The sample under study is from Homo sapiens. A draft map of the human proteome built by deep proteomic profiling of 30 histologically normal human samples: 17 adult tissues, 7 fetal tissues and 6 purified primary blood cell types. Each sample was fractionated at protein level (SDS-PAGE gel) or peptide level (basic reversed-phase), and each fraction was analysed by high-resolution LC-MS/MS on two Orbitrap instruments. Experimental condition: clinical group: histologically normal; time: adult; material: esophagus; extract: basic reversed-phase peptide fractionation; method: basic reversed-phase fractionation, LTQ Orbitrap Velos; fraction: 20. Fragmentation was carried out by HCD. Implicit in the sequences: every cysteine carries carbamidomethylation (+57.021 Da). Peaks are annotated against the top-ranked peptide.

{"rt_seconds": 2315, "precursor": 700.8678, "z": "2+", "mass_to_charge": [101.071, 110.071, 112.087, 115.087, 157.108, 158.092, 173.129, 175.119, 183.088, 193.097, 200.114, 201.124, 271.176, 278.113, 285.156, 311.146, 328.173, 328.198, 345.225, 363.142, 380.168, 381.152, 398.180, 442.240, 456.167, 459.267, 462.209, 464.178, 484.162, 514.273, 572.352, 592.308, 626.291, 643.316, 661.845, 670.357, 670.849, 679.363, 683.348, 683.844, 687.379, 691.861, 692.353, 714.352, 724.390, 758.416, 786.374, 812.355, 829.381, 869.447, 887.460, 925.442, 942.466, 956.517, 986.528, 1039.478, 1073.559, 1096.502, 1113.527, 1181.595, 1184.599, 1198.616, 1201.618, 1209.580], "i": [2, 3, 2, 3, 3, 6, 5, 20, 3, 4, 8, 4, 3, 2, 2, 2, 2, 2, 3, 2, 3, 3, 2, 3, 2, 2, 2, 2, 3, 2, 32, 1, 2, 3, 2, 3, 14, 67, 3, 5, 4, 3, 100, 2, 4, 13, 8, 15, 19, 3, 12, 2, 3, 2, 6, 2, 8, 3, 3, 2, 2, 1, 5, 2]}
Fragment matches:
* 101.071 = immonium Q
* 112.087 = immonium R-NH3
* 157.108 = y1-H2O
* 158.092 = y1-NH3
* 175.119 = y1
* 200.114 = b1
* 271.176 = y2-NH3
* 285.156 = internal-ING
* 311.146 = b2-NH3
* 328.173 = b2
* 328.198 = y3-NH3
* 345.225 = y3
* 398.180 = b3-NH3
* 442.240 = y4-NH3
* 459.267 = y4
* 514.273 = b4
* 572.352 = y5
* 592.308 = y11-H2O++
* 626.291 = b5-NH3
* 643.316 = b5
* 670.357 = y6-NH3
* 687.379 = y6
* 691.861 = precursor-H2O++
* 692.353 = precursor-NH3++
* 714.352 = b6
* 758.416 = y7
* 812.355 = b7-NH3
* 829.381 = b7
* 869.447 = y8-H2O
* 887.460 = y8
* 925.442 = b8-NH3
* 942.466 = b8
* 986.528 = y9
* 1039.478 = b9-NH3
* 1073.559 = y10
* 1096.502 = b10-NH3
* 1113.527 = b10
* 1184.599 = y11-NH3
* 1201.618 = y11
* 1209.580 = b11-NH3
Top candidate: (carb)-RQSVEADINGLR (secure)
Share of listed intensity explained: 68%